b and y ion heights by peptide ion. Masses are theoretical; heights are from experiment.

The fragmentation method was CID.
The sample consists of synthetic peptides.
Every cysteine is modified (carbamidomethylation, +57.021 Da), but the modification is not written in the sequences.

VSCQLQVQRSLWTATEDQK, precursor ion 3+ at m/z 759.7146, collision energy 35
260.124 1 y4 2+
275.171 5 y2
347.138 2 b3
390.198 3 y3
475.197 5 b4
489.730 11 y8 2+
519.241 10 y4
546.272 3 y9 2+
550.287 10 b9 2+
588.281 8 b5
589.788 5 y10 2+
593.803 22 b10 2+
620.289 27 y5
650.346 57 b11 2+
667.839 21 y11 2+
691.326 34 y6
716.340 12 b6
731.868 8 y12 2+
743.385 36 b12 2+
781.402 20 y13 2+
792.373 54 y7
793.909 42 b13 2+
815.408 4 b7
829.428 16 b14 2+
845.431 19 y14 2+
879.951 9 b15 2+
901.973 8 y15 2+
943.467 9 b8
944.473 12 b16 2+
966.003 4 y16 2+
978.453 100 y8
1001.986 17 b17 2+
1046.018 6 y17 2+
1066.016 14 b18 2+
1089.534 10 y18 2+
1091.537 2 y9
1099.568 2 b9
1178.569 7 y10
1186.600 2 b10
1299.684 12 b11

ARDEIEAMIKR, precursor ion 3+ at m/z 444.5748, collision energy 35
175.119 17 y1
228.146 2 b2
274.173 4 y4 2+
303.214 7 y2
309.691 18 y5 2+
343.172 5 b3
357.674 6 b6 2+
374.213 11 y6 2+
393.193 6 b7 2+
416.298 100 y3
430.755 7 y7 2+
472.215 7 b4
515.255 5 b9 2+
547.338 9 y4
552.790 3 y9 2+
579.303 1 b10 2+
585.299 10 b5
618.376 8 y5
714.342 14 b6
747.418 2 y6
785.379 4 b7

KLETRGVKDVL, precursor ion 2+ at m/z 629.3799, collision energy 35
231.170 2 y2
343.203 2 b6 2+
371.229 3 b3
444.269 1 y8 2+
456.785 12 b8 2+
474.292 6 y4
508.790 3 y9 2+
514.298 30 b9 2+
563.833 100 b10 2+
565.332 16 y10 2+
573.361 5 y5
784.468 11 b7
786.483 3 y7
887.531 10 y8
912.562 7 b8
1016.573 8 y9
1027.589 4 b9
1129.658 7 y10

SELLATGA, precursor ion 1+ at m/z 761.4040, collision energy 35
217.082 2 b2
319.161 4 y4
330.166 14 b3
432.245 7 y5
443.250 21 b4
514.287 62 b5
545.329 15 y6
615.335 100 b6
672.356 40 b7

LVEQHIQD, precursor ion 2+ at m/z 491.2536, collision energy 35
213.160 26 b2
262.103 9 y2
342.202 5 b3
360.706 8 b6 2+
375.187 7 y3
385.177 10 y6 2+
424.735 91 b7 2+
434.712 4 y7 2+
470.261 9 b4
512.246 6 y4
607.320 12 b5
640.305 10 y5
720.404 28 b6
769.348 100 y6
848.462 7 b7
868.416 5 y7

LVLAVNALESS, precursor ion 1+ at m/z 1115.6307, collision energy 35
397.281 2 b4
496.349 3 b5
610.392 4 b6
620.289 8 y6
681.429 26 b7
719.357 5 y7
790.394 3 y8
794.513 33 b8
903.478 9 y9
923.556 74 b9
1002.547 1 y10
1010.588 100 b10

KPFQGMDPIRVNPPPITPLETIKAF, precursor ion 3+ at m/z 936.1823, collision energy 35
354.700 3 y6 2+
365.218 8 y3
373.223 2 b3
478.302 2 y4
501.282 2 b4
507.758 3 b9 2+
510.292 3 y9 2+
558.303 3 b5
566.834 2 y10 2+
579.350 6 y5
585.808 5 b10 2+
635.342 3 b11 2+
663.887 6 y12 2+
689.344 3 b6
692.364 27 b12 2+
708.393 10 y6
712.413 14 y13 2+
740.890 10 b13 2+
769.435 8 y14 2+
789.417 21 b14 2+
804.371 59 b7
818.969 6 y15 2+
821.477 5 y7
837.943 10 b15 2+
894.485 43 b16 2+
897.020 8 y16 2+
901.424 10 b8
918.529 54 y8
945.009 100 b17 2+
953.562 5 y17 2+
993.535 8 b18 2+
1002.088 94 y18 2+
1014.508 5 b9
1019.577 5 y9
1050.077 19 b19 2+
1059.602 8 y19 2+
1114.598 33 b20 2+
1125.122 6 y20 2+
1132.661 3 y10
1153.632 10 y21 2+
1165.122 38 b21 2+
1170.609 3 b10
1217.662 13 y22 2+
1221.664 100 b22 2+
1229.714 6 y11
1269.677 5 b11
1285.712 2 b23 2+
1291.196 25 y23 2+
1321.230 6 b24 2+
1326.767 5 y12
1339.722 11 y24 2+
1383.720 13 b12
1423.820 8 y13
1480.773 3 b13
1577.826 2 b14